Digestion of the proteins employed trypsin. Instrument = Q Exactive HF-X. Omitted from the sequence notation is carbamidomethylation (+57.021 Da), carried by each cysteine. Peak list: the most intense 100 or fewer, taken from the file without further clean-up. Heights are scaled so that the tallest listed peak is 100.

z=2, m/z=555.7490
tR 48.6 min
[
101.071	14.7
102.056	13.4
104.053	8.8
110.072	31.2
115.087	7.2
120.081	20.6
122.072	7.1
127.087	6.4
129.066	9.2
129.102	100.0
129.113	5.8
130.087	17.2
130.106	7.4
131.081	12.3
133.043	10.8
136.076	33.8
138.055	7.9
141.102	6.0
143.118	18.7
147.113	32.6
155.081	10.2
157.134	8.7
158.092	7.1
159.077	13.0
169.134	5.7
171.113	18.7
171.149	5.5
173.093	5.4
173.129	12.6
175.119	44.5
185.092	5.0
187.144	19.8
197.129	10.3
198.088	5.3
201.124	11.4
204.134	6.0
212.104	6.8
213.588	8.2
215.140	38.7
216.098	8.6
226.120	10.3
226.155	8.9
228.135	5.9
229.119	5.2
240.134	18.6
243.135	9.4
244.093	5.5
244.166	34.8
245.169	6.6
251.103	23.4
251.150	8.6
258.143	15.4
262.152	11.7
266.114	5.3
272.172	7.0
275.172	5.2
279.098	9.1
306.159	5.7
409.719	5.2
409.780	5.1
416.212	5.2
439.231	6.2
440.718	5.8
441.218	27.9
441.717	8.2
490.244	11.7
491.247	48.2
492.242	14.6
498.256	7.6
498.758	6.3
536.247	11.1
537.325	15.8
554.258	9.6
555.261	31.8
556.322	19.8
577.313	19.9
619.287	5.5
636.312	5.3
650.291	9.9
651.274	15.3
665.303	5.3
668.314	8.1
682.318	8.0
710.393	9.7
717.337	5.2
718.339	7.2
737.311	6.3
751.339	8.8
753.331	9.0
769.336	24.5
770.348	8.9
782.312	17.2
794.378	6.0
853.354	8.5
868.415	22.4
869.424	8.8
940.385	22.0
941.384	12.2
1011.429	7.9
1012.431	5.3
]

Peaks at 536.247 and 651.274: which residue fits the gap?
A difference of 115.027 is observed; it matches asparagine (N) with deamidation, residue mass 115.027.

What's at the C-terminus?
R = arginine.

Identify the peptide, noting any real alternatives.
VASAMN[Deamidated]TEMR (prob. 0.98)

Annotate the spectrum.
immonium E (102.056), immonium M (104.053), immonium R (129.113), a(2) (143.118), y(1)-NH3 (158.092), b(2) (171.113), y(1) (175.119), b(3)-H2O (240.134), b(3) (258.143), y(2) (306.159), y(4) (536.247), y(5) (651.274), y(6) (782.312), y(7) (853.354), y(8) (940.385), y(8) 13C (941.384), y(9) (1011.429), y(9) 13C (1012.431)

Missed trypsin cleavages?
None were missed.

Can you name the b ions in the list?
b2 and b3.

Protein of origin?
Protein disulfide-isomerase (DPMN_114495, A0A9D4QRL5, Dreissena polymorpha), residues 165 to 174.